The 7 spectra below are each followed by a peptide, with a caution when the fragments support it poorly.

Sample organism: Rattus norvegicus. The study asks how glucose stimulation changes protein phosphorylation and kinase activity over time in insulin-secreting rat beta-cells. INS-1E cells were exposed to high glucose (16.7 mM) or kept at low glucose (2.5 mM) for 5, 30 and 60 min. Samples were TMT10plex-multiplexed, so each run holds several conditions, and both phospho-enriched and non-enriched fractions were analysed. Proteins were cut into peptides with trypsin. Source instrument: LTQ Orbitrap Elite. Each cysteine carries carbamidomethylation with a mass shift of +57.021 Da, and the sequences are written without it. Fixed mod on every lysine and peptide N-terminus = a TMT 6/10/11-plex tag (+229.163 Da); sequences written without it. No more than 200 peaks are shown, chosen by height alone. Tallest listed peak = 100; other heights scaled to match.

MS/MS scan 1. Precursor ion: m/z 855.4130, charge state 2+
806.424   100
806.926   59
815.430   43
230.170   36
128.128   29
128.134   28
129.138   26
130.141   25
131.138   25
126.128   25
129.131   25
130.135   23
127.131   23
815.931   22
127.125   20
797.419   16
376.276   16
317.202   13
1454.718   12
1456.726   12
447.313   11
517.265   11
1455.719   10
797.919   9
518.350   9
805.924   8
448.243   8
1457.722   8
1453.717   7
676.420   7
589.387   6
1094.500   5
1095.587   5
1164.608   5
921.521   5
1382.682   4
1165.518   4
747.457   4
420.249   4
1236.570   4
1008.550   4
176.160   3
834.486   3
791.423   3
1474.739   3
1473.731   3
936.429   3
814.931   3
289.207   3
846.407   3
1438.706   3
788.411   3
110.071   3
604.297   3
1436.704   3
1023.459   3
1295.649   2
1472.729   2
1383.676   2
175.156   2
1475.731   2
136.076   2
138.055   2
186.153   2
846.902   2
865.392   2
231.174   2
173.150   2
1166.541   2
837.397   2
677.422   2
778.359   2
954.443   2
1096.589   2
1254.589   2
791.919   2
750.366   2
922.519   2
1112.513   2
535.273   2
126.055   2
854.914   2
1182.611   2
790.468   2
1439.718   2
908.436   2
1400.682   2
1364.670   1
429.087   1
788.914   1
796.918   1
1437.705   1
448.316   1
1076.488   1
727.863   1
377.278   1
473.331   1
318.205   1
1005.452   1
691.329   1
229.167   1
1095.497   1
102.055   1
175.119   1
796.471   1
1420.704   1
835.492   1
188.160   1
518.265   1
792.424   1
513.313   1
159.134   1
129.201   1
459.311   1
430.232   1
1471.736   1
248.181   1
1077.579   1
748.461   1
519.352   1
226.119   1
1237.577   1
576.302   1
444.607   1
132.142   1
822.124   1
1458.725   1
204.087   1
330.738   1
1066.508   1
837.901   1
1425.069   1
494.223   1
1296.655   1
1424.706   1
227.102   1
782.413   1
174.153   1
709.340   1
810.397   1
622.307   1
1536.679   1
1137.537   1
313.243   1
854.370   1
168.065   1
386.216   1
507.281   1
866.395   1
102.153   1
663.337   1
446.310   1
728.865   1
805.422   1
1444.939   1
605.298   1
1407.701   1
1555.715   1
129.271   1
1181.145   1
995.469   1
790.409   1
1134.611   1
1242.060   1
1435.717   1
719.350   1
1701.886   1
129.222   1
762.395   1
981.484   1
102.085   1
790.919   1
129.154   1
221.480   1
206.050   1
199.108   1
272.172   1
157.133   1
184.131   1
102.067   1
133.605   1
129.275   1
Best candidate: SMS[Phospho]SSSSASAAAK
Estimated probability: 65%
Close rivals: SMSS[Phospho]SSSASAAAK (35%)
Assigned peaks (best match): 376.276 = y1+ +K, 447.313 = y2+ +A, 518.350 = y3+ +A, 589.387 = y4+ +A, 676.420 = y5+ +S, 747.457 = y6+ +A, 834.486 = y7+ +S, 921.521 = y8+ +S, 1008.550 = y9+ +S, 1095.587 = y10+ +S, 317.202 = b1+ +S, 448.243 = b2+ +M, 1077.579 = y10-H2O+, 1164.608 = y11-H3PO4+, 1295.649 = y12-H3PO4+, 430.232 = b2-H2O+, 517.265 = b3-H3PO4+, 604.297 = b4-H3PO4+, 691.329 = b5-H3PO4+, 778.359 = b6-H3PO4+, 865.392 = b7-H3PO4+, 936.429 = b8-H3PO4+, 1023.459 = b9-H3PO4+, 1094.500 = b10-H3PO4+, 1236.570 = b12-H3PO4+, 289.207 = a1+, 420.249 = a2+, 806.424 = precursor-H3PO4++, 846.407 = precursor-H2O++, 230.170 = whole tag, 126.128 = reporter, 127.125 = reporter, 127.131 = reporter, 128.128 = reporter, 128.134 = reporter, 129.131 = reporter, 129.138 = reporter, 130.135 = reporter, 130.141 = reporter, 131.138 = reporter, 132.142 = reporter iso1, 231.174 = whole tag iso1, 318.205 = b1+ iso1, 377.278 = y1+ iso1, 448.316 = y2+ iso1, 518.265 = b3-H3PO4+ iso1, 519.352 = y3+ iso1, 605.298 = b4-H3PO4+ iso1, 677.422 = y5+ iso1, 748.461 = y6+ iso1, 806.926 = precursor-H3PO4++ iso1, 835.492 = y7+ iso1, 846.902 = precursor-H2O++ iso1, 866.395 = b7-H3PO4+ iso1, 922.519 = y8+ iso1, 1095.497 = b10-H3PO4+ iso1, 1096.589 = y10+ iso1, 1237.577 = b12-H3PO4+ iso1, 1296.655 = y12-H3PO4+ iso1

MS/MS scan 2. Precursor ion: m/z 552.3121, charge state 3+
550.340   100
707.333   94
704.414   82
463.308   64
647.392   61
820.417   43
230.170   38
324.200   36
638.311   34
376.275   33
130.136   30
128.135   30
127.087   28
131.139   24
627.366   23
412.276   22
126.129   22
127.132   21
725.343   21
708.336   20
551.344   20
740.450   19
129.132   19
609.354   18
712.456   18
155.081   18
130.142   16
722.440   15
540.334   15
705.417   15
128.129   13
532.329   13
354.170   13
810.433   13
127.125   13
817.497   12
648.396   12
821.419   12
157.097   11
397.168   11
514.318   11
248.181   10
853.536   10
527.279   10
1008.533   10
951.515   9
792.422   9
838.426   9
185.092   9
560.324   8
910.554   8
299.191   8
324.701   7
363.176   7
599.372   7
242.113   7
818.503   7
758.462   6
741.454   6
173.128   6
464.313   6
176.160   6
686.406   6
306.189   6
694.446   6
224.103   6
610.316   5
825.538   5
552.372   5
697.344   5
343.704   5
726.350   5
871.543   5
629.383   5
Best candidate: S[Phospho]LQSLLGPSSK
Estimated probability: 99%
Assigned peaks: 376.275 = y1+ +K, 463.308 = y2+ +S, 550.340 = y3+ +S, 647.392 = y4+ +P, 324.200 = y4++, 704.414 = y5+ +G, 817.497 = y6+ +L, 397.168 = b1+ +S[Phospho], 638.311 = b3+ +LQ, 725.343 = b4+ +S, 838.426 = b5+ +L, 951.515 = b6+ +L, 1008.533 = b7+ +G, 532.329 = y3-H2O+, 629.383 = y4-H2O+, 686.406 = y5-H2O+, 343.704 = y5-H2O++, 412.276 = b2-H3PO4+, 540.334 = b3-H3PO4+, 627.366 = b4-H3PO4+, 707.333 = b4-H2O+, 740.450 = b5-H3PO4+, 820.417 = b5-H2O+, 853.536 = b6-H3PO4+, 910.554 = b7-H3PO4+, 610.316 = a3+, 697.344 = a4+, 810.433 = a5+, 127.087 = GP-CO internal, 155.081 = GP internal, 157.097 = PS-CO internal, 185.092 = PS internal, 224.103 = GPS-H2O internal, 242.113 = GPS internal, 230.170 = whole tag, 126.129 = reporter, 127.125 = reporter, 127.132 = reporter, 128.129 = reporter, 128.135 = reporter, 129.132 = reporter, 130.136 = reporter, 130.142 = reporter, 131.139 = reporter, 324.701 = y4++ iso1, 464.313 = y2+ iso1, 551.344 = y3+ iso1, 648.396 = y4+ iso1, 705.417 = y5+ iso1, 708.336 = b4-H2O+ iso1, 726.350 = b4+ iso1, 741.454 = b5-H3PO4+ iso1, 818.503 = y6+ iso1, 821.419 = b5-H2O+ iso1

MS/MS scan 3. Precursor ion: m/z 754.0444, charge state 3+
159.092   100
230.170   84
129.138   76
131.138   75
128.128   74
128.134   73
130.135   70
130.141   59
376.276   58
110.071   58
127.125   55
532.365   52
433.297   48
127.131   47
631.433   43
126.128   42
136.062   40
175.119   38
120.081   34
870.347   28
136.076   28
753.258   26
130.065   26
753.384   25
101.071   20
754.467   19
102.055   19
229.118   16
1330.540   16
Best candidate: SAT[Phospho]DADMANSGWLVVGK
Estimated probability: 55%
Close rivals: S[Phospho]ATDADMANSGWLVVGK (30%)
Assigned peaks (best match): 376.276 = y1+ +K, 433.297 = y2+ +G, 532.365 = y3+ +V, 631.433 = y4+ +V, 870.347 = b6+, 159.092 = W immonium, 230.170 = whole tag, 126.128 = reporter, 127.125 = reporter, 127.131 = reporter, 128.128 = reporter, 128.134 = reporter, 129.138 = reporter, 130.135 = reporter, 130.141 = reporter, 131.138 = reporter

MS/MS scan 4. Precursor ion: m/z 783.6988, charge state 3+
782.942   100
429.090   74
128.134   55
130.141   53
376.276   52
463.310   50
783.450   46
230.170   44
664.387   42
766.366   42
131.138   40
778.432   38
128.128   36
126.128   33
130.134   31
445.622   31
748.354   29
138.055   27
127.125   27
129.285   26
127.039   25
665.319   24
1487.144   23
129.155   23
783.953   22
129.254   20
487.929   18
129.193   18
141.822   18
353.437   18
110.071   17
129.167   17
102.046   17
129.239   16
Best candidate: M[Oxidation]SGGSTMSSGGGNTNNSNSK
Estimated probability: 90%
Assigned peaks: 376.276 = y1+ +K, 463.310 = y2+ +S, 664.387 = y4+ +SN, 778.432 = y5+ +N, 665.319 = b5+, 766.366 = b6+ +T, 748.354 = b6-H2O+, 230.170 = whole tag, 126.128 = reporter, 127.125 = reporter, 128.128 = reporter, 128.134 = reporter, 130.134 = reporter, 130.141 = reporter, 131.138 = reporter

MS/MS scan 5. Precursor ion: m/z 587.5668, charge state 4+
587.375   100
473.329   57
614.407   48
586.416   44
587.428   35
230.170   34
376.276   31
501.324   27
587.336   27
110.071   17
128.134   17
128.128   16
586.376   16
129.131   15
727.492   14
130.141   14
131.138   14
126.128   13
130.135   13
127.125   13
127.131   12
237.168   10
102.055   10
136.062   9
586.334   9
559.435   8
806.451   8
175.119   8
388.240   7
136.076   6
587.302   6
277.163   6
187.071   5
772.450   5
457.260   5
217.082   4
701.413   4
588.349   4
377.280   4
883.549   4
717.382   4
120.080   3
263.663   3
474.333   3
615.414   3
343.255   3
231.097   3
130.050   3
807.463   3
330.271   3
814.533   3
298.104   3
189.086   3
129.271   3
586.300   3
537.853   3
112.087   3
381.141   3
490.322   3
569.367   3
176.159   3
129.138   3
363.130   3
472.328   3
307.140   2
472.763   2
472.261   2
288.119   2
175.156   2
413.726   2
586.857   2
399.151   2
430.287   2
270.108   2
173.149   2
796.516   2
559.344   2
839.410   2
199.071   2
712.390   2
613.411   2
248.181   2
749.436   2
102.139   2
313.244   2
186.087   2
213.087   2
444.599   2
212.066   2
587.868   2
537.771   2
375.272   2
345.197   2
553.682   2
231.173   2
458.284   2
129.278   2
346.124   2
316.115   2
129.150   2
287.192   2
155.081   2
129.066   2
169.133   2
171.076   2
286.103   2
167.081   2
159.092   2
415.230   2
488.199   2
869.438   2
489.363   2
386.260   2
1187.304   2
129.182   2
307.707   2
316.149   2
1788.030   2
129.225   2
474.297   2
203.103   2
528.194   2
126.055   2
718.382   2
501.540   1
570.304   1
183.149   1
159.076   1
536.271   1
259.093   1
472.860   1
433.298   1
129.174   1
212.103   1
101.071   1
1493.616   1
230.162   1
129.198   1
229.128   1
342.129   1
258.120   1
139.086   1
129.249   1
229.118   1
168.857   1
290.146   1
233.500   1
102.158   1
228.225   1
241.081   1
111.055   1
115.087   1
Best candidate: GTILISSEEGETEANNPK
Estimated probability: 99%
Assigned peaks: 376.276 = y1+ +K, 473.329 = y2+ +P, 237.168 = y2++, 701.413 = y4+ +NN, 772.450 = y5+ +A, 287.192 = b1+ +G, 388.240 = b2+ +T, 501.324 = b3+ +I, 614.407 = b4+ +L, 727.492 = b5+ +I, 796.516 = b6-H2O+, 883.549 = b7-H2O+, 586.416 = a4+, 159.076 = EG-CO internal, 186.087 = AN internal, 187.071 = EG internal, 189.086 = SE-CO internal, 199.071 = SE-H2O internal, 203.103 = ET-CO internal, 212.103 = NP internal, 213.087 = ET-H2O internal, 217.082 = SE internal, 231.097 = ET internal, 241.081 = EE-H2O internal, 259.093 = EE internal, 270.108 = GET-H2O internal, 288.119 = GET internal, 298.104 = EEG-H2O internal, 316.115 = EEG internal, 346.124 = SEE internal, 102.055 = E immonium, 230.170 = whole tag, 126.128 = reporter, 127.125 = reporter, 127.131 = reporter, 128.128 = reporter, 128.134 = reporter, 129.131 = reporter, 129.138 = reporter, 130.135 = reporter, 130.141 = reporter, 131.138 = reporter, 231.173 = whole tag iso1, 377.280 = y1+ iso1, 474.333 = y2+ iso1, 615.414 = b4+ iso1

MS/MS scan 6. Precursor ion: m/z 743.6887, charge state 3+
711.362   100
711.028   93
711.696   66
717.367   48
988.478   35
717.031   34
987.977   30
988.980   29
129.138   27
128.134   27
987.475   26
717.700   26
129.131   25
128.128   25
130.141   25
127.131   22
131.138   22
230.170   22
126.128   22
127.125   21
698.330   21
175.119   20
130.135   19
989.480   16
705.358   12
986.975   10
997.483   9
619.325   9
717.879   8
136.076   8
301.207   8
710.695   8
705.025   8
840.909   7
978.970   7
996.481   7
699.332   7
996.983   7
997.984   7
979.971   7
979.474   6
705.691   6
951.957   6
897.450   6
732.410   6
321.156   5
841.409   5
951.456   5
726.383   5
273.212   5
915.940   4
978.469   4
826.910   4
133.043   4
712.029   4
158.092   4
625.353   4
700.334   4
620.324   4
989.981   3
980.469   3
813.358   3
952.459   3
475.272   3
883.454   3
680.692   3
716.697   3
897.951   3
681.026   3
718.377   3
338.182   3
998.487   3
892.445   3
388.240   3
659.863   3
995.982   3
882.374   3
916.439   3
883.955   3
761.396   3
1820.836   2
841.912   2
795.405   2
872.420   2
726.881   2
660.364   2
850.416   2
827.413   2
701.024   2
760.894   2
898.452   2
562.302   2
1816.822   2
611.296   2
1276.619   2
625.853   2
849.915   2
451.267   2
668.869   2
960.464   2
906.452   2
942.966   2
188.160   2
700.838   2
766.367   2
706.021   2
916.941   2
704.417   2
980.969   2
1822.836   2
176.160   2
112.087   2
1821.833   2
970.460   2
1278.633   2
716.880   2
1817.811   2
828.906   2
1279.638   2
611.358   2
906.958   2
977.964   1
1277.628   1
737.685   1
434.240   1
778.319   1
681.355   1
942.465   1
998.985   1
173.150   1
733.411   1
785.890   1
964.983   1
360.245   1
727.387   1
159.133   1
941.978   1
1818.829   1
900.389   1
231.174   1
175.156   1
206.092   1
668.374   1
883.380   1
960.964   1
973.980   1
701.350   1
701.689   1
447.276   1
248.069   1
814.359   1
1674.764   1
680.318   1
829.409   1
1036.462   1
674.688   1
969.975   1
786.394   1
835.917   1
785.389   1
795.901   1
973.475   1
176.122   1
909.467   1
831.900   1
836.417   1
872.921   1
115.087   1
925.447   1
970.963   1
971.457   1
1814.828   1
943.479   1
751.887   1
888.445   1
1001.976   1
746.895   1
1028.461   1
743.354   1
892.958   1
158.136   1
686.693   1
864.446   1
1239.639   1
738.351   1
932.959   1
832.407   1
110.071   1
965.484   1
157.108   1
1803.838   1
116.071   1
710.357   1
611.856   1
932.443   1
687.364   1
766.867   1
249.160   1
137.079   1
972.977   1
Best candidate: ASSSGLCKS[Phospho]DSCLYR
Estimated probability: 99%
Assigned peaks: 175.119 = y1+ +R, 338.182 = y2+ +Y, 451.267 = y3+ +L, 611.296 = y4+ +C, 698.330 = y5+ +S, 813.358 = y6+ +D, 301.207 = b1+ +A, 388.240 = b2+ +S, 475.272 = b3+ +S, 562.302 = b4+ +S, 619.325 = b5+ +G, 732.410 = b6+ +L, 892.445 = b7+ +C, 625.353 = b8++ +K, 766.367 = b10++ +S[Phospho]D, 157.108 = y1-H2O+, 158.092 = y1-NH3+, 321.156 = y2-NH3+, 434.240 = y3-NH3+, 680.318 = y5-H2O+, 882.374 = y7-H3PO4+, 1239.639 = y8-H3PO4+, 785.389 = y11-H3PO4++, 828.906 = y12-H3PO4++, 872.420 = y13-H3PO4++, 915.940 = y14-H3PO4++, 659.863 = b9-H3PO4++, 760.894 = b11-H3PO4++, 840.909 = b12-H3PO4++, 897.450 = b13-H3PO4++, 273.212 = a1+, 360.245 = a2+, 447.276 = a3+, 704.417 = a6+, 864.446 = a7+, 711.028 = precursor-H3PO4+++, 737.685 = precursor-H2O+++, 248.069 = SC internal, 112.087 = R-NH3 immonium, 133.043 = C(cam) immonium, 136.076 = Y immonium, 230.170 = whole tag, 126.128 = reporter, 127.125 = reporter, 127.131 = reporter, 128.128 = reporter, 128.134 = reporter, 129.131 = reporter, 129.138 = reporter, 130.135 = reporter, 130.141 = reporter, 131.138 = reporter, 137.079 = Y immonium iso1, 176.122 = y1+ iso1, 231.174 = whole tag iso1, 620.324 = b5+ iso1, 625.853 = b8++ iso1, 660.364 = b9-H3PO4++ iso1, 699.332 = y5+ iso1, 700.334 = y5+ iso2, 711.362 = precursor-H3PO4+++ iso1, 711.696 = precursor-H3PO4+++ iso2, 712.029 = precursor-H3PO4+++ iso3, 733.411 = b6+ iso1, 761.396 = b11-H3PO4++ iso1, 766.867 = b10++ iso1, 785.890 = y11-H3PO4++ iso1, 786.394 = y11-H3PO4++ iso2, 814.359 = y6+ iso1, 829.409 = y12-H3PO4++ iso1, 841.409 = b12-H3PO4++ iso1, 841.912 = b12-H3PO4++ iso2, 872.921 = y13-H3PO4++ iso1, 883.380 = y7-H3PO4+ iso1, 897.951 = b13-H3PO4++ iso1, 898.452 = b13-H3PO4++ iso2, 916.439 = y14-H3PO4++ iso1, 916.941 = y14-H3PO4++ iso2

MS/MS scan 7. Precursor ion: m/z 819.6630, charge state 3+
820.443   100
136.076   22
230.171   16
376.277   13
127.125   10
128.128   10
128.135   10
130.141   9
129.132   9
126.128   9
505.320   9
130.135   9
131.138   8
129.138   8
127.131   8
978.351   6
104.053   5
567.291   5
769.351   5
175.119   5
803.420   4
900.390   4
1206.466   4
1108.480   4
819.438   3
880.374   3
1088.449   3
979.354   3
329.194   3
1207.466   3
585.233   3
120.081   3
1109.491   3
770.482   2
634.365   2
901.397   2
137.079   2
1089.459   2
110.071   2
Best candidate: S[Phospho]MGYDDLDYGMMSDYGTAR
Estimated probability: 90%
Assigned peaks: 175.119 = y1+ +R, 567.291 = y5+, 769.351 = y7+ +SD, 900.390 = y8+ +M, 1088.449 = y10+ +GM, 585.233 = b3+ +S[Phospho]MG, 978.351 = b6+ +YDD, 1206.466 = b8+ +LD, 329.194 = y3-H2O+, 880.374 = b6-H3PO4+, 1108.480 = b8-H3PO4+, 104.053 = M immonium, 136.076 = Y immonium, 230.171 = whole tag, 126.128 = reporter, 127.125 = reporter, 127.131 = reporter, 128.128 = reporter, 128.135 = reporter, 129.132 = reporter, 129.138 = reporter, 130.135 = reporter, 130.141 = reporter, 131.138 = reporter, 137.079 = Y immonium iso1, 901.397 = y8+ iso1, 979.354 = b6+ iso1, 1089.459 = y10+ iso1, 1109.491 = b8-H3PO4+ iso1, 1207.466 = b8+ iso1